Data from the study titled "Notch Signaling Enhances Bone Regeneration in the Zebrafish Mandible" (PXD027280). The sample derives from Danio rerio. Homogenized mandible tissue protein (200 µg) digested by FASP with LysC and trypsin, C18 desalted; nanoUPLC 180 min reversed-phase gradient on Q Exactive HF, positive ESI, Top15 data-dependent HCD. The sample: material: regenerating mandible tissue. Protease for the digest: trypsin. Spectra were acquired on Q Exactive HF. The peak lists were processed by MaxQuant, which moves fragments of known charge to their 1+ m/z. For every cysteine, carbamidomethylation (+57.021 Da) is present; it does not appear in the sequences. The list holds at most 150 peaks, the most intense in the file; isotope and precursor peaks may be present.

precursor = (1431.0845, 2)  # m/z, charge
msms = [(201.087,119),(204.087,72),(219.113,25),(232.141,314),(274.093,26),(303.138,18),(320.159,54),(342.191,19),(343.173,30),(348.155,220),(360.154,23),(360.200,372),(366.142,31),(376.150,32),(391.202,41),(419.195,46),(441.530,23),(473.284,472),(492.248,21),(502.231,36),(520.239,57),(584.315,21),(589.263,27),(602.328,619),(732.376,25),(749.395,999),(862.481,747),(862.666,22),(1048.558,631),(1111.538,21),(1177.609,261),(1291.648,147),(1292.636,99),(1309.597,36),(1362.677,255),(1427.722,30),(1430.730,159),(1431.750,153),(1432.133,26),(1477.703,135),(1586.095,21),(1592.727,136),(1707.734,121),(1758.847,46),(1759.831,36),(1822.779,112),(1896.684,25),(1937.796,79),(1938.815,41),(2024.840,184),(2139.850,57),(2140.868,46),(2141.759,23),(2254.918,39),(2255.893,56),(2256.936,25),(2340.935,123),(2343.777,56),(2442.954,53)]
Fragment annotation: 232.141 y2, 360.200 y3, 473.284 y4, 602.328 y5, 749.395 y6, 862.481 y7, 1048.558 y8, 1177.609 y9, 1291.648 y10, 1362.677 y11, 1477.703 y12, 1592.727 y13, 1707.734 y14, 1822.779 y15, 1937.796 y16, 2024.840 y17, 2139.850 y18, 2254.918 y19, 2442.954 y21, 201.087 b2, 348.155 b3, 419.195 b4, 520.239 b5, 342.191 y3-H2O, 343.173 y3-NH3, 584.315 y5-H2O, 732.376 y6-NH3, 502.231 b5-H2O, 589.263 b6-H2O, 320.159 a3, 492.248 a5, 219.113 internal FA, 1938.815 y16 isotope, 2140.868 y18 isotope
Best hit: AEFATSDDSDDDDDANEWLFELQGR - confident
Monoisotopic mass: 2860.1584 Da
Share of listed intensity explained: 84%
Bonds covered: 22 of 24
Protein: Hyaluronan-binding protein 2-like isoform X1 (LOC141377165, A0AC58H4H8)
Location: 71-95
Protein's organism: Danio rerio
Neutral mass: 2860.154 Da
Order taken from the database: A1-E2, G24-R25